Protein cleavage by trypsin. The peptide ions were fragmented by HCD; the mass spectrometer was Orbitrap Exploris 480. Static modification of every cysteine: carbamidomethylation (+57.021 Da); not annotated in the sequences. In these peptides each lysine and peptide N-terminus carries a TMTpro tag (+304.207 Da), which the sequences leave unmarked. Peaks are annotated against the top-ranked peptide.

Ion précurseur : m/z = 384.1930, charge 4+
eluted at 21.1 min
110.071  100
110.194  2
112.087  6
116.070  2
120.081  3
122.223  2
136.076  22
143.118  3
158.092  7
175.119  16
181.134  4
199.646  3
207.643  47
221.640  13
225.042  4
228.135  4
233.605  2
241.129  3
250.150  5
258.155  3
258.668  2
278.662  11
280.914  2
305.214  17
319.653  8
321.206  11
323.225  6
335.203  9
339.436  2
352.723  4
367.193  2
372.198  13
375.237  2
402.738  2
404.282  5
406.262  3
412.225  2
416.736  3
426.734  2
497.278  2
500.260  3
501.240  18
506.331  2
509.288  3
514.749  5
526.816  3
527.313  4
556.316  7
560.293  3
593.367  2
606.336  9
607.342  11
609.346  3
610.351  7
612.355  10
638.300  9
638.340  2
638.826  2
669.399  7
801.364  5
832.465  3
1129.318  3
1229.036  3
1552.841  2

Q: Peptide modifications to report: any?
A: Yes. Modification list: oxidation on M9.

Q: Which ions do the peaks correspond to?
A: 175.119: y1, 221.640: b1^2, 250.150: b2^2, 556.316: b3, 278.662: b3^2, 669.399: b4, 335.203: b4^2, 832.465: b5, 416.736: b5^2, 158.092: y1-NH3, 258.155: y2-CH4SO, 372.198: y3-CH4SO, 501.240: y4-CH4SO, 638.300: y5-CH4SO, 801.364: y6-CH4SO, 228.135: int GGL, 110.071: Imm-H, 112.087: Imm-R-NH3, 136.076: Imm-Y, 305.214: whole tag

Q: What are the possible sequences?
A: HGGLYHENM[Oxidation]R 0.95

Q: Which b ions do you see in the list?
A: b1, b2, b3, b4 and b5.